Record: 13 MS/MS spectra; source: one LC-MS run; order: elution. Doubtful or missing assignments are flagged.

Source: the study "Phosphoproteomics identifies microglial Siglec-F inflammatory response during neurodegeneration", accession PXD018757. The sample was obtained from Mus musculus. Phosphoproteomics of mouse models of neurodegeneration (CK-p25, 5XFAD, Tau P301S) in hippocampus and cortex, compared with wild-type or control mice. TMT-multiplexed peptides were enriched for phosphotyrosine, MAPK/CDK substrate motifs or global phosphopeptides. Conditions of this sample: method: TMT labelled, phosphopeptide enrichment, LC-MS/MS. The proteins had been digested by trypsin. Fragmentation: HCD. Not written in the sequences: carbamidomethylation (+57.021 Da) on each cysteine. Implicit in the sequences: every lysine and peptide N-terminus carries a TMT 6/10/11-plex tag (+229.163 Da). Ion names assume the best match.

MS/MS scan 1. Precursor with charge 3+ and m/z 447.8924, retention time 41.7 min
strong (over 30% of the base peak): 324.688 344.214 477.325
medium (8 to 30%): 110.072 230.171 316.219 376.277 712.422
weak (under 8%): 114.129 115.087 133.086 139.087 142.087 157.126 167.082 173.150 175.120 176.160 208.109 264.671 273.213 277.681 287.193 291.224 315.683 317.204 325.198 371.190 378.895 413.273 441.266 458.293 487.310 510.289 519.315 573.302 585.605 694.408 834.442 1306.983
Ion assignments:
376.277  y1 +K
477.325  y2 +T
371.190  y4^2 +S[Phospho]P
287.193  b1 +G
344.214  b2 +G
441.266  b3 +P
316.219  a2
413.273  a3
230.171  intact tag
Proposed sequence: GGPCS[Phospho]PTK (prob. 0.98)

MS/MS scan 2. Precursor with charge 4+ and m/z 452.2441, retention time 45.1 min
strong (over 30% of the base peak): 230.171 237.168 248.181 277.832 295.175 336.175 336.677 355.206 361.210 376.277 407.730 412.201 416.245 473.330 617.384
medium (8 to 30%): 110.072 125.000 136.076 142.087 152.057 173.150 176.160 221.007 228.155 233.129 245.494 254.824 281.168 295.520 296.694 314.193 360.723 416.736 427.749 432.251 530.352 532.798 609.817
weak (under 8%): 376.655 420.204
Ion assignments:
376.277  y1 +K
473.330  y2 +P
237.168  y2^2
530.352  y3 +G
617.384  y4 +S
254.824  b4^3
416.245  b5-H3PO4^2
427.749  p-H3PO4^4
136.076  imm Y
230.171  intact tag
Proposed sequence: GRYRS[Phospho]PYSGPK (prob. 0.95)

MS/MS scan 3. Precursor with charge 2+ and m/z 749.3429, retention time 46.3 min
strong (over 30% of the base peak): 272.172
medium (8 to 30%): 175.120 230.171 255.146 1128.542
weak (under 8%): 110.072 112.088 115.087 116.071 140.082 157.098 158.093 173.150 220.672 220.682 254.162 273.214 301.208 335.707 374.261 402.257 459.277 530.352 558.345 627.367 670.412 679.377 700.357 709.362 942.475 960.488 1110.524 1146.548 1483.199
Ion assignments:
175.120  y1 +R
272.172  y2 +P
301.208  b1 +A
402.257  b2 +T
459.277  b3 +G
558.345  b4 +V
158.093  y1-NH3
254.162  y2-H2O
255.146  y2-NH3
627.367  b5-H3PO4
942.475  b8-H3PO4
1128.542  b10-H3PO4
273.214  a1
374.261  a2
530.352  a4
700.357  p-H3PO4^2
157.098  internal-GV
112.088  imm R-NH3
230.171  intact tag
Proposed sequence: ATGVS[Phospho]AEDADPR (prob. 0.99)

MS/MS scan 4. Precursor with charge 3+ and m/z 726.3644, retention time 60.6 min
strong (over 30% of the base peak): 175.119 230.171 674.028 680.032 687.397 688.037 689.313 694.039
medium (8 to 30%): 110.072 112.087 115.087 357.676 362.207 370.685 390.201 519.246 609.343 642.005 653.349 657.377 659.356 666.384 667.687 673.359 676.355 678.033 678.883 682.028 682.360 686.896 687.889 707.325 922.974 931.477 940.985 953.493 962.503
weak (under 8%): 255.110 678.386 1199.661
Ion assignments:
175.119  y1 +R
390.201  b1 +C
519.246  b2 +E
707.325  b4 +TS
686.896  y12-H3PO4^2
689.313  b4-H2O
362.207  a1
112.087  imm R-NH3
230.171  intact tag
Proposed sequence: CETSPPSS[Phospho]PRPLRLDR (prob. 0.65); else CETSPPS[Phospho]SPRPLRLDR (prob. 0.20)

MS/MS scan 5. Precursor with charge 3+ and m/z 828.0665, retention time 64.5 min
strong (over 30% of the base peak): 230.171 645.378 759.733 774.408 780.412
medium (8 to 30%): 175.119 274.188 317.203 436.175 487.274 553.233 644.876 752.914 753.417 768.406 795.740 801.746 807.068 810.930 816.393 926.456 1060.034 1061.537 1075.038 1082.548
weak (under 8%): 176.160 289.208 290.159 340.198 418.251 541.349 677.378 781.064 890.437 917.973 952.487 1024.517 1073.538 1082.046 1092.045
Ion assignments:
175.119  y1 +R
274.188  y2 +V
317.203  b1 +S
418.251  b2 +T
541.349  y5-CH4SO
890.437  y8-H2O
487.274  b3-H3PO4
816.393  b6-H3PO4
289.208  a1
230.171  intact tag
Proposed sequence: STS[Phospho]VDDTDKSSSEAIM[Oxidation]VR (prob. 0.75); else STSVDDT[Phospho]DKSSSEAIM[Oxidation]VR (prob. 0.05); else another sequence or form (prob. 0.20)

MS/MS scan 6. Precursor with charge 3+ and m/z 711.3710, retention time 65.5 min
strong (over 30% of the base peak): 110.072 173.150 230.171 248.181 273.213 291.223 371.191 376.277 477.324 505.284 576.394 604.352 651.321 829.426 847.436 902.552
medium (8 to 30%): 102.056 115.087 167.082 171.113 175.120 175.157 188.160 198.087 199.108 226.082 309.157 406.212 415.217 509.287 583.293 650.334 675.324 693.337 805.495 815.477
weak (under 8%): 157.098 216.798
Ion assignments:
376.277  y1 +K
477.324  y2 +T
576.394  y3 +V
805.495  y5 +TQ
902.552  y6 +P
505.284  b3 +TSS
604.352  b4 +V
847.436  b7-H3PO4
230.171  intact tag
Proposed sequence: TSSVSSS[Phospho]PSTPTQVTK (prob. 0.40); else TSSVSS[Phospho]SPSTPTQVTK (prob. 0.25); else TSSVS[Phospho]SSPSTPTQVTK (prob. 0.25)

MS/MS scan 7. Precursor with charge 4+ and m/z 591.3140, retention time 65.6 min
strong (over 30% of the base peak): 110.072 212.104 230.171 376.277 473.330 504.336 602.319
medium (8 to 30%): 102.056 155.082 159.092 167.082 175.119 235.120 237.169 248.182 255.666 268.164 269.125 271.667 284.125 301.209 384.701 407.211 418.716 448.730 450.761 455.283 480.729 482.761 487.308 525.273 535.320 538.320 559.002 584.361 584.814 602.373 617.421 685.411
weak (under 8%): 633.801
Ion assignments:
376.277  y1 +K
504.336  y2 +Q
617.421  y3 +I
633.801  b9^2
487.308  y2-NH3
271.667  b3-H3PO4^2
418.716  b5-H2O^2
584.814  b9-H3PO4^2
269.125  internal-GPN
284.125  internal-PEG
102.056  imm E
230.171  intact tag
Proposed sequence: RSS[Phospho]ITEPEGPNGPNIQK (prob. 0.45); else RS[Phospho]SITEPEGPNGPNIQK (prob. 0.30); else RSSIT[Phospho]EPEGPNGPNIQK (prob. 0.15)

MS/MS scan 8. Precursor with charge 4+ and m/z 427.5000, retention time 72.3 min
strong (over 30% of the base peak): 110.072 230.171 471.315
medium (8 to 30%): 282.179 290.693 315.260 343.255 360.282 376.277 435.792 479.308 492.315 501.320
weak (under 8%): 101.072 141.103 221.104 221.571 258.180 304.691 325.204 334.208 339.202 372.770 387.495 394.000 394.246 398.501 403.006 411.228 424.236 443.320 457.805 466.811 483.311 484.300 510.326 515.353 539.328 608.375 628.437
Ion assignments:
376.277  y1 +K
372.770  y4^2 +VLR
466.811  y6^2 +TS
343.255  b1 +L
471.315  b2 +Q
608.375  b3 +H
304.691  b3^2
515.353  y2-NH3
258.180  y2-NH3^2
628.437  y3-NH3
457.805  y6-H2O^2
501.320  y7-H3PO4^2
339.202  b4-H3PO4^2
315.260  a1
443.320  a2
403.006  p-H3PO4^4
101.072  imm Q
110.072  imm H
230.171  intact tag
Proposed sequence: LQHS[Phospho]TSVLRK (prob. 0.60); else LQHSTS[Phospho]VLRK (prob. 0.20); else LQHST[Phospho]SVLRK (prob. 0.15)

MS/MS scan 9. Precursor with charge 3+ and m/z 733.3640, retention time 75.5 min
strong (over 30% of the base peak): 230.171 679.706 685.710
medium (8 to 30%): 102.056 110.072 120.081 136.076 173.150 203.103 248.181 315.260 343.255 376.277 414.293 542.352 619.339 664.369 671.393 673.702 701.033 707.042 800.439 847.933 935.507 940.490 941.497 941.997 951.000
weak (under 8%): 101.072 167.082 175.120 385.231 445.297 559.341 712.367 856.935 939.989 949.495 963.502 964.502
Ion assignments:
376.277  y1 +K
343.255  b1 +I
414.293  b2 +A
542.352  b3 +Q
671.393  b4 +E
800.439  b5 +E
963.502  b6 +Y
445.297  y2-H3PO4
559.341  y3-H3PO4
315.260  a1
935.507  a6
101.072  imm Q
102.056  imm E
120.081  imm F
136.076  imm Y
230.171  intact tag
964.502  b6 iso1
Proposed sequence: IAQEEYM[Oxidation]FQRNS[Phospho]K (prob. 0.99)

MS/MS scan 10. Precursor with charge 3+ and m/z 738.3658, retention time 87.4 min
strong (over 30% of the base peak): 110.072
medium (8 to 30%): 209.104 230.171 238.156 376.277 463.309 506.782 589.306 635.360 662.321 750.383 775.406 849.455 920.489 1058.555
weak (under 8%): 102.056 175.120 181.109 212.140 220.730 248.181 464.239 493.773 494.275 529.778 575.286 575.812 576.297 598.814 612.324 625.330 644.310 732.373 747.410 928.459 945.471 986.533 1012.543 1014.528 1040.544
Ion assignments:
376.277  y1 +K
463.309  y2 +S
635.360  y4 +GD
750.383  y5 +D
849.455  y6 +V
920.489  y7 +A
575.286  b3 +SEE
662.321  b4 +S
775.406  b5 +L
644.310  b4-H2O
945.471  b7-H3PO4
1058.555  b8-H3PO4
747.410  a5
181.109  internal-HA-CO
209.104  internal-HA
102.056  imm E
110.072  imm H
230.171  intact tag
Proposed sequence: SEESLTS[Phospho]LHAVDGDSK (prob. 0.70); else SEESLT[Phospho]SLHAVDGDSK (prob. 0.25)

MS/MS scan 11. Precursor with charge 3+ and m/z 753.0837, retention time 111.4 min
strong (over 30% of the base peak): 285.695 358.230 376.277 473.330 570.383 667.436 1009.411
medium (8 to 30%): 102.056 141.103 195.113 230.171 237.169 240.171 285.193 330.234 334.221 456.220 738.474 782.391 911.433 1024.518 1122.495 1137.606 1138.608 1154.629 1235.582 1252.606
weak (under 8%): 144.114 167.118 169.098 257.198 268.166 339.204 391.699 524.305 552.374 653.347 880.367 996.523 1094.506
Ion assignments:
376.277  y1 +K
473.330  y2 +P
237.169  y2^2
570.383  y3 +P
285.695  y3^2
667.436  y4 +P
334.221  y4^2
738.474  y5 +A
552.374  y3-H2O
141.103  internal-AP-CO
167.118  internal-PP-CO
169.098  internal-AP
195.113  internal-PP
230.171  intact tag
Proposed sequence: KGAGTS[Phospho]FGTSSAPPPK (prob. 0.25); else KGAGTSFGTS[Phospho]SAPPPK (prob. 0.20); else KGAGTSFGTSS[Phospho]APPPK (prob. 0.15); else KGAGT[Phospho]SFGTSSAPPPK (prob. 0.15); else another sequence or form (prob. 0.25)

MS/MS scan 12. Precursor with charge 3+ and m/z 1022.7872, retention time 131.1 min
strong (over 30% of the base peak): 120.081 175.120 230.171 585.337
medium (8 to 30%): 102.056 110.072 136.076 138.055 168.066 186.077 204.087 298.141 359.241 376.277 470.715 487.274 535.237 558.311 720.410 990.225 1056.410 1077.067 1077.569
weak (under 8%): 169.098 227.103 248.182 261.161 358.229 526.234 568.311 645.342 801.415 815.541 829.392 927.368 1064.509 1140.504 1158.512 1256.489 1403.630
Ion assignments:
175.120  y1 +R
359.241  y3 +AL
585.337  y5 +PE
801.415  y7 +TD
1403.630  y13
358.229  b1 +Q
487.274  b2 +E
558.311  b3 +A
645.342  b4 +S
927.368  b6 +S[Phospho]D
1056.410  b7 +E
1256.489  b9 +EA
568.311  y5-NH3
829.392  b6-H3PO4
1158.512  b9-H3PO4
227.103  internal-PE
261.161  internal-FL
298.141  internal-PEA
102.056  imm E
120.081  imm F
230.171  intact tag
Proposed sequence: QEASS[Phospho]DEEAFLFSGEDDVTDPEALR (prob. 0.95)

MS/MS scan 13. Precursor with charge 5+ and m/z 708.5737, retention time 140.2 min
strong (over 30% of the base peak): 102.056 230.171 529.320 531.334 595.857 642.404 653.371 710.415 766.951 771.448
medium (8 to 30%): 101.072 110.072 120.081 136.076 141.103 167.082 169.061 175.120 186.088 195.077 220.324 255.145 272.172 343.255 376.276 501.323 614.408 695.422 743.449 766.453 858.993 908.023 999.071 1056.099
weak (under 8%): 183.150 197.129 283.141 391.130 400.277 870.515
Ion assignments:
175.120  y1 +R
272.172  y2 +P
695.422  y6
531.334  y9^2 +PIR
595.857  y10^2 +E
653.371  y11^2 +D
766.453  y13^2 +II
858.993  y15^2 +GQ
343.255  b1 +I
400.277  b2 +G
529.320  b3 +E
642.404  b4 +L
771.448  b5 +E
870.515  b6 +V
255.145  y2-NH3
501.323  a3
614.408  a4
743.449  a5
186.088  internal-GQ
197.129  internal-PV
283.141  internal-PGQ
391.130  internal-M[Oxidation]EN
101.072  imm Q
102.056  imm E
230.171  intact tag
766.951  y13^2 iso1
Proposed sequence: IGELEVGQM[Oxidation]ENIS[Phospho]PGQIIDEPIRPVNIPR (prob. 0.99)